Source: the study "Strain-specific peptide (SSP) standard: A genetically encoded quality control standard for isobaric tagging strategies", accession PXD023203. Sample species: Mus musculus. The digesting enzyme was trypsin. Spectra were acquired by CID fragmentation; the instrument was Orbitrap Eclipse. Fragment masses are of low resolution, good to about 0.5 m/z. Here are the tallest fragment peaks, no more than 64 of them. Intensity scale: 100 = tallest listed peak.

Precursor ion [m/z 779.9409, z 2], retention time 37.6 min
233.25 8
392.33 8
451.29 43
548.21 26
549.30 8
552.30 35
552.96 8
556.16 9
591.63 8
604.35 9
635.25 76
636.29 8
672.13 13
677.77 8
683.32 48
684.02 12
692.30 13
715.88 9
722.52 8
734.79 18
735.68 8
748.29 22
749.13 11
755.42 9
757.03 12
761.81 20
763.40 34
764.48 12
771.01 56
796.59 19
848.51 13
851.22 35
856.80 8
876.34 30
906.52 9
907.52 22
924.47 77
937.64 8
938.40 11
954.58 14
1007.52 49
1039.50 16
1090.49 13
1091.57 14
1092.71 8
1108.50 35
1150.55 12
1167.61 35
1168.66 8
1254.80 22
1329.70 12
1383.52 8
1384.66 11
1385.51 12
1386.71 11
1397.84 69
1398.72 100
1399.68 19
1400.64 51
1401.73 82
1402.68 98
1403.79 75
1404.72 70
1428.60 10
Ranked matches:
1) [TMTpro]-SQDQIMTK[TMTpro], probability 99%
Modifications: a TMTpro tag on the N-terminus and a TMTpro tag on K8 | Elemental formula: C54[13C]14H117N13[15N]4O21S | Monoisotopic mass: 1557.8682 Da | Error: -0.6 ppm | Backbone bonds with an ion: 7 of 7 | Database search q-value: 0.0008 | Protein match: Glycine N-acyltransferase (Glyat, Q91XE0)
Fragment annotation:
451.29  y1
552.30  y2
683.32  y3
924.47  y5
1039.50  y6
1167.61  y7
392.33  b1
635.25  b3
763.40  b4
876.34  b5
1007.52  b6
1108.50  b7
906.52  y5-18
907.52  y5-17
1150.55  y7-17
1090.49  b7-18
1091.57  b7-17
771.01  parent-18(2+)
636.29  b3+i
764.48  b4+i
1092.71  b7-17+i
1168.66  y7+i